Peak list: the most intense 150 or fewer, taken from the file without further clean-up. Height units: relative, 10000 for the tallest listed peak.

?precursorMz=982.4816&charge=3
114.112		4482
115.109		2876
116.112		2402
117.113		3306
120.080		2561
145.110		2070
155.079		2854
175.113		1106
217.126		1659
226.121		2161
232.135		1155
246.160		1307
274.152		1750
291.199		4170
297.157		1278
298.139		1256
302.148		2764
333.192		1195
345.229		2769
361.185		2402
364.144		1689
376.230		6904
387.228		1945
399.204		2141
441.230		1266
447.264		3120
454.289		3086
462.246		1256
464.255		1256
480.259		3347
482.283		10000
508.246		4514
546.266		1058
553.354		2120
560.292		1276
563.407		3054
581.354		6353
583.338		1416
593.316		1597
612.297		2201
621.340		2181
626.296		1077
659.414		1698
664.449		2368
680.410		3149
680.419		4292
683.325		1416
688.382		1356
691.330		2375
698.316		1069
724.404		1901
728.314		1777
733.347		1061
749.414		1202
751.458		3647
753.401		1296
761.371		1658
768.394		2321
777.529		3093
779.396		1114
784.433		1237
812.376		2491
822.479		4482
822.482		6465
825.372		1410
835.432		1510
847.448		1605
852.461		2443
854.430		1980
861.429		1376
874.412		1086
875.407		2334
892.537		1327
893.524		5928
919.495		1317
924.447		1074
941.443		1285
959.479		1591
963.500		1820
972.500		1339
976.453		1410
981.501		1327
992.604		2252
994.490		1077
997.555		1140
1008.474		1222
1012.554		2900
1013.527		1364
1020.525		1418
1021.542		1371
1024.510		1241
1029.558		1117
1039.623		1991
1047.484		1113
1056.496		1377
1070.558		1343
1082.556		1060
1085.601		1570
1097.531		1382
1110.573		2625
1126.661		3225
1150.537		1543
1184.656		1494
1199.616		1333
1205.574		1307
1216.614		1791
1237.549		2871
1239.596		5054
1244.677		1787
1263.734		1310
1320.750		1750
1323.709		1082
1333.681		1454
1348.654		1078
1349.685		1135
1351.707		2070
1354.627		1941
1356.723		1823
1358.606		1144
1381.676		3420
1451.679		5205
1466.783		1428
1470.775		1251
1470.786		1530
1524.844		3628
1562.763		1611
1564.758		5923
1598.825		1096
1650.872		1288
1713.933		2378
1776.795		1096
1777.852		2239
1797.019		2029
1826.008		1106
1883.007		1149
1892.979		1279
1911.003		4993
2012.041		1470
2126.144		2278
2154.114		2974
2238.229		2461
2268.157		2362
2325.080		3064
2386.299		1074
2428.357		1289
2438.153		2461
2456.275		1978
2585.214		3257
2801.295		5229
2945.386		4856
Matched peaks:
y(4): 464.255
y(6) +FL: 724.404
y(7) +Q: 852.461
y(9) +EE: 1110.573
y(10) +E: 1239.596
y(11) +D: 1354.627
y(12) +P: 1451.679
y(13) +I: 1564.758
y(19): 2325.080
y(20) +L: 2438.153
y(21) +F: 2585.214
b(2) +(+144.10)-SE: 361.185
b(3) +F: 508.246
b(4) +L: 621.340
b(5) +F: 768.394
b(10): 1381.676
b(10)++: 691.330
b(16)++: 1047.484
y(7)-NH3: 835.432
y(8)-H2O: 963.500
y(22)-H2O++: 1348.654
a(2): 333.192
a(3): 480.259
precursor-H2O+++: 976.453
F immonium: 120.080
reporter: 114.112
reporter: 115.109
reporter: 116.112
reporter: 117.113
Peptide call: (+144.10)-SEFLFMNRPDIPDEEEQFLAFAR, probability 99%
PTMs: an iTRAQ 4-plex tag on the N-terminus; Elemental formula: C131[13C]3H197N32[15N]O40S; Error: +1.4 ppm; Matched intensity: 24%; Cleavages seen: 12 of 22; Protein: Phosphoenolpyruvate-protein phosphotransferase (ptsP, A0A2W1KF51); Residues: 299-321; Taxon: Acidithiobacillus ferrooxidans; Neutral mass: 2944.423 Da; Order taken from the database: S1-E2, M6-D10, F18-L19, A20-R23

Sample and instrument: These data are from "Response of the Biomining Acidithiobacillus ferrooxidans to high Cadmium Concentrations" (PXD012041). The sample was sourced from Acidithiobacillus ferrooxidans ATCC 53993. The sample: strain: ATCC 53993; material: cells; itraq mix: control (114), adapted to 100 mM CdSO4 (115), 60 min shock in 75 mM CdSO4 (116). Peptides were generated by digestion with trypsin. Measured on TripleTOF 5600.